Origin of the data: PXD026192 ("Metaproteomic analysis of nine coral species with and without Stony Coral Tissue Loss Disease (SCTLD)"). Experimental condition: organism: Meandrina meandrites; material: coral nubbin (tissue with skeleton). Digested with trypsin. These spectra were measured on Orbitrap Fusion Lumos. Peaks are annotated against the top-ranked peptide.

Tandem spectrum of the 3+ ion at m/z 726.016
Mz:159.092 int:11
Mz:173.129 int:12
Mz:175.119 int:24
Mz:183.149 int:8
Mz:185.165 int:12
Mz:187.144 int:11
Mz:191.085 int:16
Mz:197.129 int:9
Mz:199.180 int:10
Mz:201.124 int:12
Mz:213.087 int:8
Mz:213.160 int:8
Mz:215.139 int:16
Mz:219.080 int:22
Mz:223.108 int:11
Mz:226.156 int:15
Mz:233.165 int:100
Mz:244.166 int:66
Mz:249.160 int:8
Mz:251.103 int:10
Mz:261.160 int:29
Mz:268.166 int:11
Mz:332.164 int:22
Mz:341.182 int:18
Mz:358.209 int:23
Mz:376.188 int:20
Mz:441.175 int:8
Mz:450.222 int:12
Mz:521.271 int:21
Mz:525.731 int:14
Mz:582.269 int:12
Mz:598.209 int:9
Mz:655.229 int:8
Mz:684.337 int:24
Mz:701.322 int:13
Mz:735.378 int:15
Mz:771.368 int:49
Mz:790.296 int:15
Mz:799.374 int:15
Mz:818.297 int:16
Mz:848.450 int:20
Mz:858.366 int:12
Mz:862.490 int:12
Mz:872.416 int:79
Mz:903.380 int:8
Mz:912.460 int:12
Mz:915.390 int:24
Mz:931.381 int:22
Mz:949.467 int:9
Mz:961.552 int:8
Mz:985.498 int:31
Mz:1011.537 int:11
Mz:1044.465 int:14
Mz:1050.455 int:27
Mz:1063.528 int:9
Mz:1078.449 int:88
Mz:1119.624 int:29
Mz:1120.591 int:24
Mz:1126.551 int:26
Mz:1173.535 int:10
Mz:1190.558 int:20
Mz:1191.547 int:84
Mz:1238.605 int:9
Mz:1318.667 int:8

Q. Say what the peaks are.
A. {"y2": 244.166, "y3": 358.209, "y4": 521.271, "y5": 684.337, "y6": 771.368, "y7": 872.416, "y8": 985.498, "y11": 1318.667, "b2": 261.160, "b3": 376.188, "b7": 858.366, "b8": 915.390, "b9": 1078.449, "b10": 1191.547, "y2-H2O": 226.156, "y3-NH3": 341.182, "b10-H2O": 1173.535, "a2": 233.165, "a9": 1050.455, "internal IT-CO": 187.144, "internal IT-H2O": 197.129, "internal IT": 215.139, "internal SY-CO": 223.108, "internal SY": 251.103, "internal YYN": 441.175}

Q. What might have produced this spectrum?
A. FLDDTHEGYIITSYYNPK
ID confidence: firm, 99%
Competing matches: none